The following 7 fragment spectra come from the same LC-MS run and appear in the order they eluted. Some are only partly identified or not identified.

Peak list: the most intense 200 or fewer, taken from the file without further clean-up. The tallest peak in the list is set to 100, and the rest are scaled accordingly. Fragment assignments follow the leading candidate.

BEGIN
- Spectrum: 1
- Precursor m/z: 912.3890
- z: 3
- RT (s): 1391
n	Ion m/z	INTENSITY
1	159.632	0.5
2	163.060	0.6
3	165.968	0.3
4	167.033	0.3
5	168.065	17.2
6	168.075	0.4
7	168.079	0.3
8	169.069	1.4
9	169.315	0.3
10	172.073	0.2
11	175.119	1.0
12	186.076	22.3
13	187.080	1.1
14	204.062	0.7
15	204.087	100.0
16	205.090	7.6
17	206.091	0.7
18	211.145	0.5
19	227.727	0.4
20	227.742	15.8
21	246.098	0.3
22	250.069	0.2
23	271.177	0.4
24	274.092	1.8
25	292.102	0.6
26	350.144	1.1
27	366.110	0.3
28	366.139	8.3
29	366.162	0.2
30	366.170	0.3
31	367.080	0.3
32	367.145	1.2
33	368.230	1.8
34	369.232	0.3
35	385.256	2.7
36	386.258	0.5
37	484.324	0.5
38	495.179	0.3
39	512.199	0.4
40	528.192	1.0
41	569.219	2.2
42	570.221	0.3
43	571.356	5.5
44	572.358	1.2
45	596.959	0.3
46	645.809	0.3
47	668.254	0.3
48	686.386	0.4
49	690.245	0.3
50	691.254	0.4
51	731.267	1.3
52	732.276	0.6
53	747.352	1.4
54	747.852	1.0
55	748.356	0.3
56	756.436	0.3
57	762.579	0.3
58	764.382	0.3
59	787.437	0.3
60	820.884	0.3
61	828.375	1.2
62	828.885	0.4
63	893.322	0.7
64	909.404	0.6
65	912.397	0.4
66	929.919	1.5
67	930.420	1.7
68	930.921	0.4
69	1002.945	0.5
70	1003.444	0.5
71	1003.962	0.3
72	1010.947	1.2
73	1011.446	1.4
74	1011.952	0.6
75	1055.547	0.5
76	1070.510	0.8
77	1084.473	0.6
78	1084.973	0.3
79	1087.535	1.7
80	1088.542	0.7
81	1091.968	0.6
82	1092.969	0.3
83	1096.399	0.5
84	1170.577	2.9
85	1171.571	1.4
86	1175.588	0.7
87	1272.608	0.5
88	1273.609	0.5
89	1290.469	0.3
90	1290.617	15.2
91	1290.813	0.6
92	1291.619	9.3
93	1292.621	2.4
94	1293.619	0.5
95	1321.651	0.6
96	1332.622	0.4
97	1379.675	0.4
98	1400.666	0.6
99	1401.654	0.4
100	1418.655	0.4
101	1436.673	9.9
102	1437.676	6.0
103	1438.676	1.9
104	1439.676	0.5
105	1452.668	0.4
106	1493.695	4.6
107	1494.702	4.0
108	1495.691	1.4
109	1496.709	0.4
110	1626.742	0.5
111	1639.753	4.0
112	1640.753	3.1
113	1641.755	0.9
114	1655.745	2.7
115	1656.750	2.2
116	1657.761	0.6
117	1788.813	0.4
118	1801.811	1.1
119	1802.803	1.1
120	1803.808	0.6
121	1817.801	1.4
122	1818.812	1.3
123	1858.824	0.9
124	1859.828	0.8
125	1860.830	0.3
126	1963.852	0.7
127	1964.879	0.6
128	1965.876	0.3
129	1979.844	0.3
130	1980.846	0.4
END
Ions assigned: 204.087 is oxonium HexNAc, 186.076 is oxonium HexNAc-H2O, 168.065 is oxonium HexNAc-2H2O, 1290.617 is Y1, 1436.673 is Y1+Fuc, 1291.619 is Y1 isotope, 366.139 is oxonium HexHexNAc, 205.090 is oxonium HexNAc isotope, 1437.676 is Y1+Fuc isotope, 571.356 is y5, 1493.695 is Y2, 1494.702 is Y2 isotope, 1639.753 is Y2+Fuc, 1640.753 is Y2+Fuc isotope, 385.256 is y3, 1655.745 is Y3, 1292.621 is Y1 2nd isotope, 1656.750 is Y3 isotope, 1438.676 is Y1+Fuc 2nd isotope, 368.230 is y3-NH3, 1087.535 is Y0, 169.069 is oxonium HexNAc-2H2O isotope, 1817.801 is Y4, 747.352 is Y2++, 1818.812 is Y4 isotope, 828.375 is Y3++, 572.358 is y5 isotope, 187.080 is oxonium HexNAc-H2O isotope, 175.119 is y1, 747.852 is Y2++ isotope, 528.192 is oxonium Hex2HexNAc, 1641.755 is Y2+Fuc 2nd isotope, 1088.542 is Y0 isotope, 206.091 is oxonium HexNAc 2nd isotope, 1657.761 is Y3 2nd isotope, 386.258 is y3 isotope, 211.145 is int. PL, 1293.619 is Y1 3rd isotope, 1439.676 is Y1+Fuc 3rd isotope, 748.356 is Y2++ 2nd isotope, 369.232 is y3-NH3 isotope
Candidates: {"DN[Glycan:HexNAc5Hex3Fuc1]ATDSVPLR": "90%"}

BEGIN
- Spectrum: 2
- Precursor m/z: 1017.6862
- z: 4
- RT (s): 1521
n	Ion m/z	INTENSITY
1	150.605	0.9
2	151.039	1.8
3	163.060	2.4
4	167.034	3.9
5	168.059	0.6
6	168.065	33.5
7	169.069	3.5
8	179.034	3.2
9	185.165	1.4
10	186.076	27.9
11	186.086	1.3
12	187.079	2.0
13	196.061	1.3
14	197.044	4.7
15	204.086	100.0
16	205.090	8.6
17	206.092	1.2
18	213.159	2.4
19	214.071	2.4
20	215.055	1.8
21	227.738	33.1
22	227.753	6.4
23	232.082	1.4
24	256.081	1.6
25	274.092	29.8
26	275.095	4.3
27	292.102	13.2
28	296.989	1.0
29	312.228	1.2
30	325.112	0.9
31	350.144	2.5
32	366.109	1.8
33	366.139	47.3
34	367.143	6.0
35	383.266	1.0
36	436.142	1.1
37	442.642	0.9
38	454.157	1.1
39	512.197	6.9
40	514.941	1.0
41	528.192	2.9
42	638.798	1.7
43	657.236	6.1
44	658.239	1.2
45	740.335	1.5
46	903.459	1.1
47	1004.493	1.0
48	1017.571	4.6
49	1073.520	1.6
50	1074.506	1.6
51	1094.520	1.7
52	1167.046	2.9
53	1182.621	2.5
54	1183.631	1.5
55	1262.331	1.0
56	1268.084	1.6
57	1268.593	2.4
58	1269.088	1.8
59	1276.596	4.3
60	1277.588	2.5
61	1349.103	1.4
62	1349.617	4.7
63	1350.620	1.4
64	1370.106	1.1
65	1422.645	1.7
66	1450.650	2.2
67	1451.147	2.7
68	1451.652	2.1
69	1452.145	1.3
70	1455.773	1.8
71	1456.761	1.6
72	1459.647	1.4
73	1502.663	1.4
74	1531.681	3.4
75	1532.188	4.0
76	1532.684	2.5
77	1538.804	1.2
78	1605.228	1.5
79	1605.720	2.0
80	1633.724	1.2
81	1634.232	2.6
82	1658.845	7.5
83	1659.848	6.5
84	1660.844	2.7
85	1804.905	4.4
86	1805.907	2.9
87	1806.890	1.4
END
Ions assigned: 204.086 is oxonium HexNAc, 366.139 is oxonium HexHexNAc, 168.065 is oxonium HexNAc-2H2O, 274.092 is oxonium NeuAc-H2O, 186.076 is oxonium HexNAc-H2O, 292.102 is oxonium NeuAc, 205.090 is oxonium HexNAc isotope, 1658.845 is Y1, 512.197 is oxonium HexHexNAcFuc, 1659.848 is Y1 isotope, 657.236 is oxonium HexHexNAcNeuAc, 367.143 is oxonium HexHexNAc isotope, 1804.905 is Y1+Fuc, 275.095 is oxonium NeuAc-H2O isotope, 169.069 is oxonium HexNAc-2H2O isotope, 528.192 is oxonium Hex2HexNAc, 1805.907 is Y1+Fuc isotope, 1660.844 is Y1 2nd isotope, 213.159 is b2, 187.079 is oxonium HexNAc-H2O isotope, 1455.773 is Y0, 1073.520 is y10, 185.165 is a2, 186.086 is int. AN, 312.228 is b3, 658.239 is oxonium HexHexNAcNeuAc isotope, 206.092 is oxonium HexNAc 2nd isotope
Candidates: {"VLVAPPSEEANTTK with an N-glycan of about 2612 Da, composition not settled": "90%"}

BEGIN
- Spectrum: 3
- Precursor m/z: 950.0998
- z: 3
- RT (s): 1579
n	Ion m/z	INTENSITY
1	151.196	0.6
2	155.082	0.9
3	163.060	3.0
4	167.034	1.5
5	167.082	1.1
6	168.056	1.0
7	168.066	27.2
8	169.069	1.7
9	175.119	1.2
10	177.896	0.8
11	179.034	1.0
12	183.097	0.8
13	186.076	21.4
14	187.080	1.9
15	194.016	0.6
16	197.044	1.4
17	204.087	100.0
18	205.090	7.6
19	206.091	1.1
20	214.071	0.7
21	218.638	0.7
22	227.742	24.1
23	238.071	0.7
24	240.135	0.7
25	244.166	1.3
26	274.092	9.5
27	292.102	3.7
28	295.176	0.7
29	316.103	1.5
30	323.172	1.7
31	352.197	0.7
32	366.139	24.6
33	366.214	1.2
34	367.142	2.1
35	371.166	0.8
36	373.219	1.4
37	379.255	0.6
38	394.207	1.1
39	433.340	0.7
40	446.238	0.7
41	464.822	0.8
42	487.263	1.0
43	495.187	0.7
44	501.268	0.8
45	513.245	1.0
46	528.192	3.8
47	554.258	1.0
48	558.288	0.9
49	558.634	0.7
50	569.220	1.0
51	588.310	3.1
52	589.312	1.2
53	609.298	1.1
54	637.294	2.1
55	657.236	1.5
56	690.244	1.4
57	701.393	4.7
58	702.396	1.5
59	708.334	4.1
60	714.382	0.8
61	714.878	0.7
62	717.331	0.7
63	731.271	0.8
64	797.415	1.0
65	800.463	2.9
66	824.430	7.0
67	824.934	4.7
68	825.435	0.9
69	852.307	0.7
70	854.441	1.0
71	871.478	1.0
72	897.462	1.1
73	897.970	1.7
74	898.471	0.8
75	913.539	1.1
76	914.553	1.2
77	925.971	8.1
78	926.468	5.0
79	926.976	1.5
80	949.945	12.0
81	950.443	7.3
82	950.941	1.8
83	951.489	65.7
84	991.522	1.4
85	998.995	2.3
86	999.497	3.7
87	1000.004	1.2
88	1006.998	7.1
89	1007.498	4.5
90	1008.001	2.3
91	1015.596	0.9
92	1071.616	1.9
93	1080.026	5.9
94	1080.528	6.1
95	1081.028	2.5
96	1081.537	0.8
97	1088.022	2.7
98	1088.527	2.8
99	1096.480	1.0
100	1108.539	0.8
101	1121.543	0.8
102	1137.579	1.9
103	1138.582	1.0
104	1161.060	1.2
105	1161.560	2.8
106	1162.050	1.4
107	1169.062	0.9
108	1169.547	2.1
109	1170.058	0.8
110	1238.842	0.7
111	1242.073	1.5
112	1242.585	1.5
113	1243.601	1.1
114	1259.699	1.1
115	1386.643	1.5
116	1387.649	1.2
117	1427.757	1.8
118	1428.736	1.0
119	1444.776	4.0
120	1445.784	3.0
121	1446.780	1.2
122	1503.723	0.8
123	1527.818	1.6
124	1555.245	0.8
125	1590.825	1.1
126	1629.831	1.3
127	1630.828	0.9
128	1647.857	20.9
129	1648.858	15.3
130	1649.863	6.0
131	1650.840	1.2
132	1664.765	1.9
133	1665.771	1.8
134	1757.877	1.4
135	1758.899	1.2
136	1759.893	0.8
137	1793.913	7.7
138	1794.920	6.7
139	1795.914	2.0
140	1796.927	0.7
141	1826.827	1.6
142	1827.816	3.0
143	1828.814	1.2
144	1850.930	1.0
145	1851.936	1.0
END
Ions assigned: 204.087 is oxonium HexNAc, 168.066 is oxonium HexNAc-2H2O, 366.139 is oxonium HexHexNAc, 186.076 is oxonium HexNAc-H2O, 1647.857 is Y1, 1648.858 is Y1 isotope, 925.971 is Y2++, 1793.913 is Y1+Fuc, 205.090 is oxonium HexNAc isotope, 1006.998 is Y3++, 824.430 is Y1++, 1794.920 is Y1+Fuc isotope, 1649.863 is Y1 2nd isotope, 926.468 is Y2++ isotope, 701.393 is y6, 824.934 is Y1++ isotope, 1007.498 is Y3++ isotope, 1444.776 is Y0, 528.192 is oxonium Hex2HexNAc, 999.497 is Y2+Fuc++ isotope, 588.310 is y5, 1445.784 is Y0 isotope, 800.463 is y7, 1088.527 is Y4++ isotope, 1088.022 is Y4++, 1008.001 is Y3++ 2nd isotope, 998.995 is Y2+Fuc++, 367.142 is oxonium HexHexNAc isotope, 1795.914 is Y1+Fuc 2nd isotope, 187.080 is oxonium HexNAc-H2O isotope, 1071.616 is y10, 169.069 is oxonium HexNAc-2H2O isotope, 897.970 is Y1+Fuc++ isotope, 702.396 is y6 isotope, 926.976 is Y2++ 2nd isotope, 373.219 is y3, 1000.004 is Y2+Fuc++ 2nd isotope, 1446.780 is Y0 2nd isotope, 175.119 is y1, 589.312 is y5 isotope, 913.539 is y8, 206.091 is oxonium HexNAc 2nd isotope, 1259.699 is y12, 897.462 is Y1+Fuc++, 487.263 is y4, 1850.930 is Y2, 1851.936 is Y2 isotope, 825.435 is Y1++ 2nd isotope, 898.471 is Y1+Fuc++ 2nd isotope, 1796.927 is Y1+Fuc 3rd isotope
Candidates: {"ANSTGTLVITNPTR carrying about 1404 Da of N-glycan of unsettled composition": "90%"}

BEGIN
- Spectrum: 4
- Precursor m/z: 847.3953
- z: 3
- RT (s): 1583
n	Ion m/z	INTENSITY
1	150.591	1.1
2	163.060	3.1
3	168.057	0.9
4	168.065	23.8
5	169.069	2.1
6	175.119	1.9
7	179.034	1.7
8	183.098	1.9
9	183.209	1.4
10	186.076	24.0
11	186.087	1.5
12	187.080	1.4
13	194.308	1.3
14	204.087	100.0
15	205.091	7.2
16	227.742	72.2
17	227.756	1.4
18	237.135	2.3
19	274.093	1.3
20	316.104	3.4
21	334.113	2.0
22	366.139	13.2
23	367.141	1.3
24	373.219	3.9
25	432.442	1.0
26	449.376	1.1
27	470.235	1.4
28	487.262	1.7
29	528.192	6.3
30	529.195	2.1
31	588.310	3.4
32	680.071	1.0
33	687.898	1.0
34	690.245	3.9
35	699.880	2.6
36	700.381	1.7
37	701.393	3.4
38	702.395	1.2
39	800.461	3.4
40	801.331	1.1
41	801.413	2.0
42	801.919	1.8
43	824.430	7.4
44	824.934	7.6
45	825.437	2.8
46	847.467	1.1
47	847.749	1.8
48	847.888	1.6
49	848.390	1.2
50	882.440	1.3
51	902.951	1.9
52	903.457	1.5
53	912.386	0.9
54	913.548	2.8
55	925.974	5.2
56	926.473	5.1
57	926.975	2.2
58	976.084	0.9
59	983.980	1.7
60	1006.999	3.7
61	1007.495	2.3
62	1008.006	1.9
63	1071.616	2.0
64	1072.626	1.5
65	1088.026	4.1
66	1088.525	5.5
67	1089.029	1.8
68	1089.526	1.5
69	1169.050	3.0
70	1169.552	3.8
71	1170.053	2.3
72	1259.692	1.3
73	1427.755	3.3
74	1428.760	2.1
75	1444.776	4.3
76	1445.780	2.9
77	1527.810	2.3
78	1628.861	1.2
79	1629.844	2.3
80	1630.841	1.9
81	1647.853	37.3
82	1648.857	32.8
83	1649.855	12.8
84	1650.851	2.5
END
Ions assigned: 204.087 is oxonium HexNAc, 1647.853 is Y1, 1648.857 is Y1 isotope, 186.076 is oxonium HexNAc-H2O, 168.065 is oxonium HexNAc-2H2O, 366.139 is oxonium HexHexNAc, 1649.855 is Y1 2nd isotope, 824.934 is Y1++ isotope, 824.430 is Y1++, 205.091 is oxonium HexNAc isotope, 528.192 is oxonium Hex2HexNAc, 1088.525 is Y4++ isotope, 925.974 is Y2++, 926.473 is Y2++ isotope, 1444.776 is Y0, 1088.026 is Y4++, 373.219 is y3, 1169.552 is Y5++ isotope, 1006.999 is Y3++, 800.461 is y7, 701.393 is y6, 588.310 is y5, 1169.050 is Y5++, 1445.780 is Y0 isotope, 825.437 is Y1++ 2nd isotope, 913.548 is y8, 1650.851 is Y1 3rd isotope, 1007.495 is Y3++ isotope, 1170.053 is Y5++ 2nd isotope, 926.975 is Y2++ 2nd isotope, 529.195 is oxonium Hex2HexNAc isotope, 169.069 is oxonium HexNAc-2H2O isotope, 1071.616 is y10, 175.119 is y1, 1089.029 is Y4++ 2nd isotope, 487.262 is y4, 1089.526 is Y4++ 3rd isotope, 1072.626 is y10 isotope, 186.087 is b2, 187.080 is oxonium HexNAc-H2O isotope, 470.235 is y4-NH3, 1259.692 is y12, 367.141 is oxonium HexHexNAc isotope, 702.395 is y6 isotope
Candidates: {"AN[Glycan:HexNAc3Hex3]STGTLVITNPTR": "90%"}

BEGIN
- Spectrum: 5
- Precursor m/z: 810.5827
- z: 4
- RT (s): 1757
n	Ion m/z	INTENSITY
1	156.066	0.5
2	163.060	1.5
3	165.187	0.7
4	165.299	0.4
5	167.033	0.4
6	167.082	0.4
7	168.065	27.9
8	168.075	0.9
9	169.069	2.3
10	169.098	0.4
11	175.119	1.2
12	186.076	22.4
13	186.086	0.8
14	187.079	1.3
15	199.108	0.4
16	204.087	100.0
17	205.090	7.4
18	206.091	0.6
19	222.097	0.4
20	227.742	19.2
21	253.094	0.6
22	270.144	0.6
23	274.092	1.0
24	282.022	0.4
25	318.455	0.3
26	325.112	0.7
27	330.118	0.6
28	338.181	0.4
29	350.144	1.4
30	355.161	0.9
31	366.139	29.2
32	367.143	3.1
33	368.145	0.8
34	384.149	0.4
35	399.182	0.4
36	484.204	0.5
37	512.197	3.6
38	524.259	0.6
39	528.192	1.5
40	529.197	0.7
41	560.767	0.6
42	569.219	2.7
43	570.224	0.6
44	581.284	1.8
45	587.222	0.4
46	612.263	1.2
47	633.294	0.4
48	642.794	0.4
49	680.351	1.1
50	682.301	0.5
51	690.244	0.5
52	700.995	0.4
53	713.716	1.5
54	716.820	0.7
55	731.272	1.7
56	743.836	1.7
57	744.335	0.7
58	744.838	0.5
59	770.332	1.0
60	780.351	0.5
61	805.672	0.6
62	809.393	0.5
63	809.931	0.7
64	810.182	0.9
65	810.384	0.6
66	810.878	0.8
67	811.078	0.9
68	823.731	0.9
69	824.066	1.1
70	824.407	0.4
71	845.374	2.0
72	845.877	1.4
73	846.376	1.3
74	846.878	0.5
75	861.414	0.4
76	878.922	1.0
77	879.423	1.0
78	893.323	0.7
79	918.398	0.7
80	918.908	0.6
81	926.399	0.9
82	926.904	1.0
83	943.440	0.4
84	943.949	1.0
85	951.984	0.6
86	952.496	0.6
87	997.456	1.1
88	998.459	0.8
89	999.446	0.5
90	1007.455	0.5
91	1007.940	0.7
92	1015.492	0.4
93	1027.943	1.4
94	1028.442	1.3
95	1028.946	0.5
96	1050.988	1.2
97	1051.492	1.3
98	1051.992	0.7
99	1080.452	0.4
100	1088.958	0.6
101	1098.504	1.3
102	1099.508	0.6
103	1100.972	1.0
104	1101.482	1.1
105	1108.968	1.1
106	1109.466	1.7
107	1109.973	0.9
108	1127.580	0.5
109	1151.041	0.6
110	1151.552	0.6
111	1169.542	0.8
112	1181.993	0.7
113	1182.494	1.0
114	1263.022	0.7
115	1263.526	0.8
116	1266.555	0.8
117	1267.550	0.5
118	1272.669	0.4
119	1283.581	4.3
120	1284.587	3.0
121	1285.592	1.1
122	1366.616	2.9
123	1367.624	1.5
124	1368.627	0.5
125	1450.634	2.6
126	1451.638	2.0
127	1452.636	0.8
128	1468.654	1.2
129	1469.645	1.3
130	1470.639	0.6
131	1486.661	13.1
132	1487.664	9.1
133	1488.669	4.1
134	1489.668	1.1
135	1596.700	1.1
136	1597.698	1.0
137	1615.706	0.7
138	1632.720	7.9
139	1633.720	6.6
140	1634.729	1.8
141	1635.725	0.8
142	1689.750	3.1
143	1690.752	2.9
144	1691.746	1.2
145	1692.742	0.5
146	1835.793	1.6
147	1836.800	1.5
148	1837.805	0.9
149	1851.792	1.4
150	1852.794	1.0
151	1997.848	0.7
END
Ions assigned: 204.087 is oxonium HexNAc, 366.139 is oxonium HexHexNAc, 168.065 is oxonium HexNAc-2H2O, 186.076 is oxonium HexNAc-H2O, 1486.661 is Y1, 1487.664 is Y1 isotope, 1632.720 is Y1+Fuc, 205.090 is oxonium HexNAc isotope, 1633.720 is Y1+Fuc isotope, 1283.581 is Y0, 1488.669 is Y1 2nd isotope, 512.197 is oxonium HexHexNAcFuc, 1689.750 is Y2, 367.143 is oxonium HexHexNAc isotope, 1284.587 is Y0 isotope, 1690.752 is Y2 isotope, 169.069 is oxonium HexNAc-2H2O isotope, 845.374 is Y2++, 1634.729 is Y1+Fuc 2nd isotope, 581.284 is y4, 1109.466 is b10, 743.836 is Y1++, 1835.793 is Y2+Fuc, 1836.800 is Y2+Fuc isotope, 528.192 is oxonium Hex2HexNAc, 845.877 is Y2++ isotope, 1851.792 is Y3, 187.079 is oxonium HexNAc-H2O isotope, 1098.504 is y9, 846.376 is Y2++ 2nd isotope, 175.119 is y1, 1691.746 is Y2 2nd isotope, 1285.592 is Y0 2nd isotope, 997.456 is y8, 1489.668 is Y1 3rd isotope, 680.351 is y5, 1852.794 is Y3 isotope, 1837.805 is Y2+Fuc 2nd isotope, 368.145 is oxonium HexHexNAc 2nd isotope, 998.459 is y8 isotope, 1635.725 is Y1+Fuc 3rd isotope, 744.335 is Y1++ isotope, 529.197 is oxonium Hex2HexNAc isotope, 1099.508 is y9 isotope, 206.091 is oxonium HexNAc 2nd isotope, 846.878 is Y2++ 3rd isotope, 744.838 is Y1++ 2nd isotope, 1692.742 is Y2 3rd isotope
Candidates: {"NATGMEVGWYR plus an N-glycan near 1956 Da; its composition is open": "90%"}

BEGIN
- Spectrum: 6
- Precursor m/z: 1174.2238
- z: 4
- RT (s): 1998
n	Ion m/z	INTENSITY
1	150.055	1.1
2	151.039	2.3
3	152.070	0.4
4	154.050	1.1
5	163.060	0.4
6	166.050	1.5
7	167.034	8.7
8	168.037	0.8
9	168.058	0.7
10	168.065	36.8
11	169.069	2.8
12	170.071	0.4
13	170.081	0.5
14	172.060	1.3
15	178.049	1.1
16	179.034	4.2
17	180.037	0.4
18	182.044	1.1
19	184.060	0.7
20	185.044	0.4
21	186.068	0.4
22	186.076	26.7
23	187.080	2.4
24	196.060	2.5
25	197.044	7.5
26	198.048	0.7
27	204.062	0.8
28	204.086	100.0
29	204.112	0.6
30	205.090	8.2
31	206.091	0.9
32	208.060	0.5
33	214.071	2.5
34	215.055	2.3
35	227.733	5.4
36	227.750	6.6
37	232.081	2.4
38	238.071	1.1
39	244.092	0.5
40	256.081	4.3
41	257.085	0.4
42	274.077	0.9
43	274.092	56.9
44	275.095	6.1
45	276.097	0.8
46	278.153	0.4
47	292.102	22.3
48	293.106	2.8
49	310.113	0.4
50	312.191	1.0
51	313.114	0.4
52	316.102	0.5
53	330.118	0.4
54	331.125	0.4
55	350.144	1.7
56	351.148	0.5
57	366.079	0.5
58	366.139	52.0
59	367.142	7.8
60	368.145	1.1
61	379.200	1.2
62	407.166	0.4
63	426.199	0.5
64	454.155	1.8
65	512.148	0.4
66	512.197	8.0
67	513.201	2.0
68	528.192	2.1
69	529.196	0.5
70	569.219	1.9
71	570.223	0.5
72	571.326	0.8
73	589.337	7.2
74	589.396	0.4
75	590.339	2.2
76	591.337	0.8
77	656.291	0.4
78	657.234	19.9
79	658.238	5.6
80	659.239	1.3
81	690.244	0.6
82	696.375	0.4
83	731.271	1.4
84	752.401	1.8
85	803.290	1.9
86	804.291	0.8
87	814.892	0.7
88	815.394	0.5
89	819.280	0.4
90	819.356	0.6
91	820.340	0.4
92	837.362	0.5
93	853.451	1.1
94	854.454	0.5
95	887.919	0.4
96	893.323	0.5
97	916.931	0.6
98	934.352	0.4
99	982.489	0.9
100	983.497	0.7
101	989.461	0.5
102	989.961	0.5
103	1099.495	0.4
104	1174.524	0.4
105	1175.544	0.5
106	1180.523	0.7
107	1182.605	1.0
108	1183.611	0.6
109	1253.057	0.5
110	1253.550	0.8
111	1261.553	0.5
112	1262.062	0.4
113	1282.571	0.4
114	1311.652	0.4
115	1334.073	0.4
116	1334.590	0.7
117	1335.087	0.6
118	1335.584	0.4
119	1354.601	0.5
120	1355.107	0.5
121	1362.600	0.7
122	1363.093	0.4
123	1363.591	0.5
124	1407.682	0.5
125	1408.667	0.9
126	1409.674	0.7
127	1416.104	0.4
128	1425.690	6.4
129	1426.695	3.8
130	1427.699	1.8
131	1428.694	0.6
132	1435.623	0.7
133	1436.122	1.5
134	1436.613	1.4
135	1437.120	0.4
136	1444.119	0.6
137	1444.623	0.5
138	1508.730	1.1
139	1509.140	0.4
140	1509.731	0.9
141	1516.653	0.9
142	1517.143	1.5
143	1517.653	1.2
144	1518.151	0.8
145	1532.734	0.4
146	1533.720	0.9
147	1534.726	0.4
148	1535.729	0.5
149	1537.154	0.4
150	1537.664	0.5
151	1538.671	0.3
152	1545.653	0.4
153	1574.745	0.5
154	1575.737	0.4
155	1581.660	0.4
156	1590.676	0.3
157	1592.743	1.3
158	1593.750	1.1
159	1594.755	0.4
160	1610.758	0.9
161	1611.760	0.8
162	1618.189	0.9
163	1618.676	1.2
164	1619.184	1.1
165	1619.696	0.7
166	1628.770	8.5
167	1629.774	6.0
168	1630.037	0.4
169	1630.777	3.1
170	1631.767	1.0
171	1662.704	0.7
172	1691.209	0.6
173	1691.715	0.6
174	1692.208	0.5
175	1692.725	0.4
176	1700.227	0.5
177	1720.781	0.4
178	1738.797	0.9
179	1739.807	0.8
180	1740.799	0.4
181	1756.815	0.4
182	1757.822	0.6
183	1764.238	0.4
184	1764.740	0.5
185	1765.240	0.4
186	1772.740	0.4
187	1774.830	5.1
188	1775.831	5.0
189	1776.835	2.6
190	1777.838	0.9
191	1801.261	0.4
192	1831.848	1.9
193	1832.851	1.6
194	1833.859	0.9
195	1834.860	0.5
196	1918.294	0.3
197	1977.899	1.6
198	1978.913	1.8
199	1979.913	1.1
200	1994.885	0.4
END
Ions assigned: 204.086 is oxonium HexNAc, 274.092 is oxonium NeuAc-H2O, 366.139 is oxonium HexHexNAc, 168.065 is oxonium HexNAc-2H2O, 186.076 is oxonium HexNAc-H2O, 292.102 is oxonium NeuAc, 657.234 is oxonium HexHexNAcNeuAc, 1628.770 is Y1, 205.090 is oxonium HexNAc isotope, 512.197 is oxonium HexHexNAcFuc, 367.142 is oxonium HexHexNAc isotope, 589.337 is y5, 1425.690 is Y0, 275.095 is oxonium NeuAc-H2O isotope, 1629.774 is Y1 isotope, 658.238 is oxonium HexHexNAcNeuAc isotope, 1774.830 is Y1+Fuc, 1775.831 is Y1+Fuc isotope, 1426.695 is Y0 isotope, 1630.777 is Y1 2nd isotope, 169.069 is oxonium HexNAc-2H2O isotope, 293.106 is oxonium NeuAc isotope, 1776.835 is Y1+Fuc 2nd isotope, 187.080 is oxonium HexNAc-H2O isotope, 590.339 is y5 isotope, 528.192 is oxonium Hex2HexNAc, 513.201 is oxonium HexHexNAcFuc isotope, 1831.848 is Y2, 752.401 is y6, 1978.913 is Y2+Fuc isotope, 1427.699 is Y0 2nd isotope, 1832.851 is Y2 isotope, 1977.899 is Y2+Fuc, 659.239 is oxonium HexHexNAcNeuAc 2nd isotope, 379.200 is y3, 368.145 is oxonium HexHexNAc 2nd isotope, 853.451 is y7, 1979.913 is Y2+Fuc 2nd isotope, 1631.767 is Y1 3rd isotope, 312.191 is int. PLT, 206.091 is oxonium HexNAc 2nd isotope, 1777.838 is Y1+Fuc 3rd isotope, 1833.859 is Y2 2nd isotope, 591.337 is y5 2nd isotope, 276.097 is oxonium NeuAc-H2O 2nd isotope, 1428.694 is Y0 3rd isotope, 1834.860 is Y2 3rd isotope, 529.196 is oxonium Hex2HexNAc isotope, 854.454 is y7 isotope, 170.071 is oxonium HexNAc-2H2O 2nd isotope
Candidates: {"NESLETYPLTMK plus an N-glycan near 3268 Da; its composition is open": "90%"}

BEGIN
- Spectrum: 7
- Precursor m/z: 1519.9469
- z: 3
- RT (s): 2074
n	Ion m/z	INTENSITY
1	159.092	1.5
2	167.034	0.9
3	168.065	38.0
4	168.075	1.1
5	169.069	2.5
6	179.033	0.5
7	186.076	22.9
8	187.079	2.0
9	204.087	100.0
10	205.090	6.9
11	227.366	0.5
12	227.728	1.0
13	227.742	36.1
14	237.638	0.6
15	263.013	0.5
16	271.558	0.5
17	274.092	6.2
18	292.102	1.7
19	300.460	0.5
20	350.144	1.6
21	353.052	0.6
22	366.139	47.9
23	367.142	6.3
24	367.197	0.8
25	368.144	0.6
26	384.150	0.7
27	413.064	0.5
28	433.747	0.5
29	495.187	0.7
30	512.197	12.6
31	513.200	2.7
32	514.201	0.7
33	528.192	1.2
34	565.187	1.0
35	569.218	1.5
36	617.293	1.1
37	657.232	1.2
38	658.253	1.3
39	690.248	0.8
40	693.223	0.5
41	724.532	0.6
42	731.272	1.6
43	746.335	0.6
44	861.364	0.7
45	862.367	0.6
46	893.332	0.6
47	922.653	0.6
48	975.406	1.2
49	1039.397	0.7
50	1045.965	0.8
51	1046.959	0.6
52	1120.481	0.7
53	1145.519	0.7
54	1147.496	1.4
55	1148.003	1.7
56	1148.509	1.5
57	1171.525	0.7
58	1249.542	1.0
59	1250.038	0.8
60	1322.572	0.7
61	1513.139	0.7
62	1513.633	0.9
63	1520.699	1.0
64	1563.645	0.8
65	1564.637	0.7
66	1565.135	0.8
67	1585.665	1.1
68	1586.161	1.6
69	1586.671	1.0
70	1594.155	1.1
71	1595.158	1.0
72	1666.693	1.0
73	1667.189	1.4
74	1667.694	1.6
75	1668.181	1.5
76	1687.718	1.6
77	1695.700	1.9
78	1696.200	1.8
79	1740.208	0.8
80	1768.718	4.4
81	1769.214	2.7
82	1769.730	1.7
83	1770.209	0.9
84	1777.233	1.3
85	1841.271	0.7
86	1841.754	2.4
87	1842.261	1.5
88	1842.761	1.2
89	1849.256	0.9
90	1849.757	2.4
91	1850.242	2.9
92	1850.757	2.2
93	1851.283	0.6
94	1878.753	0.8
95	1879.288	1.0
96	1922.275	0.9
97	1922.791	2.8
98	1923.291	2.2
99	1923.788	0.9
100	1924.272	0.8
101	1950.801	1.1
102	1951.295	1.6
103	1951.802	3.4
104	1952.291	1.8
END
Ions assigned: no ion series assigned
Candidates: no peptide assigned

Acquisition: Proteolysis was carried out with trypsin. Fragmentation used: HCD.